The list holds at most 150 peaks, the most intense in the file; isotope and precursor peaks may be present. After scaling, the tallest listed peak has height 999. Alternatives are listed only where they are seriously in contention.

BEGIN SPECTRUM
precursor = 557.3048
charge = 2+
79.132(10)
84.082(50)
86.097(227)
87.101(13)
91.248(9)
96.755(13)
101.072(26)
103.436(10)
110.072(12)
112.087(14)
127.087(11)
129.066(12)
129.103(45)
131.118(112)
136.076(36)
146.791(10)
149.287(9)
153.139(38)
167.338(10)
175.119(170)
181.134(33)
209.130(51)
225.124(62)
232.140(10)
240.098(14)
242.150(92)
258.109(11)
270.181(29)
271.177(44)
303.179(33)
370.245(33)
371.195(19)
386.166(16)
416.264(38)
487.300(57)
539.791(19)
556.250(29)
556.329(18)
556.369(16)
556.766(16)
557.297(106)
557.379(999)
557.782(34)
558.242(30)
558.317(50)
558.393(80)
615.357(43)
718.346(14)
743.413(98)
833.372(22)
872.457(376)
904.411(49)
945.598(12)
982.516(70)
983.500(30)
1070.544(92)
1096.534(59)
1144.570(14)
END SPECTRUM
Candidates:
#1 LQEQQALQR	uncertain, 50%
#2 IQEQQALQR	uncertain, 50%
The sequence fits with Ile and with Leu.
Neutral mass: 1112.595 Da
Peak labels for the leading candidate: {"86.10": "imm(L/I)", "87.10": "imm(L/I) isotope", "101.07": "imm(Q)", "112.09": "imm(R-NH3)", "175.12": "y1", "225.12": "b2-NH3", "240.10": "int(QE-H2O)", "242.15": "b2", "258.11": "int(QE)", "303.18": "y2", "371.20": "b3", "386.17": "int(QEQ)", "416.26": "y3", "487.30": "y4", "615.36": "y5", "743.41": "y6", "872.46": "y7", "982.52": "y8-H2O", "983.50": "y8-NH3"}

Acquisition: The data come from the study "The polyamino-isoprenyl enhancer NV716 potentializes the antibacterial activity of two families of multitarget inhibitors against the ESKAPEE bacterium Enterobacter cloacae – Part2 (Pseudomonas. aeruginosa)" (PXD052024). The sample comes from Pseudomonas aeruginosa BWHPSA046. Sample details: strain: PAO1; material: total cell lysate; extract: streptavidin enrichment of desthiobiotin-clicked proteins. Cleaved with trypsin. For these measurements the instrument was Q Exactive Plus. These are deconvoluted peaks, so an ion of higher charge, the precursor included, can appear at its 1+ m/z.